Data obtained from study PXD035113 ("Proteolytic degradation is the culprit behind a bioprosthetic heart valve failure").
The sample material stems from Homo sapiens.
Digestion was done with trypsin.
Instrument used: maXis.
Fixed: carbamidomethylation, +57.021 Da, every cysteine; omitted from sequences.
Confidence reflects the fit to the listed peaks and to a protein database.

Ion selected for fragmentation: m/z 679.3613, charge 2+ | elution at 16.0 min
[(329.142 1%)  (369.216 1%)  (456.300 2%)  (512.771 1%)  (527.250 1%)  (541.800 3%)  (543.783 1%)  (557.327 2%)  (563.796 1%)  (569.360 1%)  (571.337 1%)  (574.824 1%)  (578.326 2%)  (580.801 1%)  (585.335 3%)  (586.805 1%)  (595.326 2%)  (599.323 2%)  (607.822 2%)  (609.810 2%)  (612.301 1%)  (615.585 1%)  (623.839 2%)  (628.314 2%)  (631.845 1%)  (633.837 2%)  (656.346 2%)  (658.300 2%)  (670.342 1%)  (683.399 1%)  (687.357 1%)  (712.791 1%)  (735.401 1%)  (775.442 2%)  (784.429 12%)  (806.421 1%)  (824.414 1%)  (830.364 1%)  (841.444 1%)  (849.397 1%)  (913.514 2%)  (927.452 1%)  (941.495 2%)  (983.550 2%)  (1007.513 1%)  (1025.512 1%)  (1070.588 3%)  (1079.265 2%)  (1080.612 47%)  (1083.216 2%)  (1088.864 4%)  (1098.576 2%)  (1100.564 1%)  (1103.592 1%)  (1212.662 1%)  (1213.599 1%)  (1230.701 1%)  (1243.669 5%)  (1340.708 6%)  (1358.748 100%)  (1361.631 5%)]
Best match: NYPAKPTLYYK
Confidence: 45%
Could also be: something unlisted (55%)
Observed mass: 1356.708 Da
Peak identities:
670.342: y5-NH3+
784.429: y6+
983.550: y8+
1080.612: y9+
1243.669: y10+